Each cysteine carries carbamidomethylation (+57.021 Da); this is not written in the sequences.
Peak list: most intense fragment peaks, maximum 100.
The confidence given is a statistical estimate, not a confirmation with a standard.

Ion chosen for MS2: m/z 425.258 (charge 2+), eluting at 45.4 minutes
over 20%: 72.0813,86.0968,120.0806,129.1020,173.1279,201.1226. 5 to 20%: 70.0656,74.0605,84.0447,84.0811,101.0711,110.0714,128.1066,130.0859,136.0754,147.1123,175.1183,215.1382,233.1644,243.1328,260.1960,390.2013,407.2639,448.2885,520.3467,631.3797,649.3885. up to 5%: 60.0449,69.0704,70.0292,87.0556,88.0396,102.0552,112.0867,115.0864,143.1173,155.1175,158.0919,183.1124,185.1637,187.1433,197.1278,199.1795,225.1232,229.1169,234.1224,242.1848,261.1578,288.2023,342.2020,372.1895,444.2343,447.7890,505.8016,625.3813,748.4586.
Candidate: TVELFLK [high]
Mods: none
Backbone bonds with an ion: 6 of 6
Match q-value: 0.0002
Protein match: Translation initiation factor eIF2B subunit beta (PTTT1_LOCUS25330, A0A8J9SA42)
Position in protein: 201-207
Protein's organism: Phaeodactylum tricornutum
Observed mass: 848.501 Da
Peak assignments: immonium V (72.0813), a1 (74.0605), immonium E-H2O (84.0447), immonium K-NH3 (84.0811), immonium L/I (86.0968), immonium E (102.0552), immonium F (120.0806), y1-H2O (129.1020), y1-NH3 (130.0859), y1 (147.1123), a2 (173.1279), b2-H2O (183.1124), b2 (201.1226), EL-CO internal (215.1382), EL-H2O internal (225.1232), VE internal (229.1169), LF-CO internal (233.1644), y2-H2O (242.1848), EL internal (243.1328), y2 (260.1960), LF internal (261.1578), VEL internal (342.2020), ELF-H2O internal (372.1895), ELF internal (390.2013), y3 (407.2639), y4 (520.3467), y5-H2O (631.3797), y5 (649.3885), y6 (748.4586)

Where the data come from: The specimen is from Phaeodactylum tricornutum. Experimental condition: material: cells. Protease: trypsin. Measurements were performed with Q Exactive Plus as the instrument.